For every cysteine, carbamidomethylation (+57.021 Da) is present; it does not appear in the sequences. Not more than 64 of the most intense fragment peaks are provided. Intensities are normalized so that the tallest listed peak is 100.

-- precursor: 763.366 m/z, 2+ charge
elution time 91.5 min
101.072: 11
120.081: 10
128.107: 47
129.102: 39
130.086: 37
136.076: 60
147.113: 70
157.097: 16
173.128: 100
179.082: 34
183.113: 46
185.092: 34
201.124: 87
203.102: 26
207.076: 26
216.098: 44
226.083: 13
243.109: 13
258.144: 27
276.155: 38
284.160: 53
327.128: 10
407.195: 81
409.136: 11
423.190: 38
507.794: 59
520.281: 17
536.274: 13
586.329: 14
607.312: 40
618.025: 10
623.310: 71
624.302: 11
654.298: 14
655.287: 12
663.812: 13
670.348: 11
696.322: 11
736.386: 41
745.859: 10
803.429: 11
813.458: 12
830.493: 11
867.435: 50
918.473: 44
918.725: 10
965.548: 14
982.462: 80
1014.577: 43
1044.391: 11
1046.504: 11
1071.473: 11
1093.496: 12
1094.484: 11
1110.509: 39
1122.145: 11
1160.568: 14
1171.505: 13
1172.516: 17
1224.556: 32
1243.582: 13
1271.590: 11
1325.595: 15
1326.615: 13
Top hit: VTTNQDMLSIM(+15.99)EK
Confidence: 80%
Not ruled out: VTTNQDM(+15.99)LSIMEK (20%)
Fragment assignments (top candidate):
147.113,y1
276.155,y2
423.190,y3
536.274,y4
623.310,y5
736.386,y6
867.435,y7
982.462,y8
1110.509,y9
1224.556,y10
1325.595,y11
201.124,b2
129.102,y1-H2O
130.086,y1-NH3
258.144,y2-H2O
803.429,y7-CH4SO
1093.496,y9-NH3
1160.568,y10-CH4SO
654.298,y11-H2O++
183.113,b2-H2O
284.160,b3-H2O
173.128,a2
185.092,internal TT-H2O
203.102,internal TT
216.098,internal TN
243.109,internal NQ
101.072,immonium Q

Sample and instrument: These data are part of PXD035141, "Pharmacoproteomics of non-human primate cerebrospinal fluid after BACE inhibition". The sample material stems from Macaca mulatta. The sample: material: cerebrospinal fluid. Protease: trypsin. Instrument used: Q Exactive. Fragmentation used: HCD.